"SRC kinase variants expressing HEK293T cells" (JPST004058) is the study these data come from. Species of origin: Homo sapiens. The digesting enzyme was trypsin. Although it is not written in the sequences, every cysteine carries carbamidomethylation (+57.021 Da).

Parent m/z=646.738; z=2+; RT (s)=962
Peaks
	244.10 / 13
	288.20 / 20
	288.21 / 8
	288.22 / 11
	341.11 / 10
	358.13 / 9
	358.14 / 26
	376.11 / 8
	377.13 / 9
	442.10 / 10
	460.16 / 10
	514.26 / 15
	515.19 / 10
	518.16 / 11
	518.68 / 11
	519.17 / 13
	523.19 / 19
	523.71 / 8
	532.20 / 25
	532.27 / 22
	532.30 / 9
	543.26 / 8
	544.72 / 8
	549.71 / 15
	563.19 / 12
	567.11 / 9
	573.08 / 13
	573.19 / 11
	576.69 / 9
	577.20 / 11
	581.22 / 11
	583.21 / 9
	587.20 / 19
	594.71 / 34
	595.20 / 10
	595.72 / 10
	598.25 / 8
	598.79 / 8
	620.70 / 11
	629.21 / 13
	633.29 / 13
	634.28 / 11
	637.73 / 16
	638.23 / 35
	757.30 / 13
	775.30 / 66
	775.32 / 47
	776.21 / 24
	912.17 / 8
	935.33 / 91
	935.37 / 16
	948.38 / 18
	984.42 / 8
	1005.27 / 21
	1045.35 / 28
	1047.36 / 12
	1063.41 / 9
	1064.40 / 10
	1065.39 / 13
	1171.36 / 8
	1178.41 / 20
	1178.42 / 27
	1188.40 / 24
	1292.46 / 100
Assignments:
1292.46 precursor+
935.33 y6+
775.30 y5+
638.23 precursor-NH3++
1178.42 y8+
358.14 b3+
532.20 y7++
532.27 y4+
1005.27 b7+
288.20 y2+
523.19 y7-H2O++
637.73 precursor-H2O++
514.26 y4-H2O+
757.30 y5-H2O+
518.16 b4+
341.11 b3-NH3+
1063.41 y7+
Proposed peptide: NDQCY(+79.97)EDIR
Est. probability: 99%
Alternative assignments: none
Elemental formula: C48H74N15O23PS; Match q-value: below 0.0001; Protein: Coronin-1B (CORO1B, Q9BR76); Protein positions: 22-30; Protein's organism: Homo sapiens; Neutral mass: 1291.461 Da; Order not shown by the fragments: E6-D7, I8-R9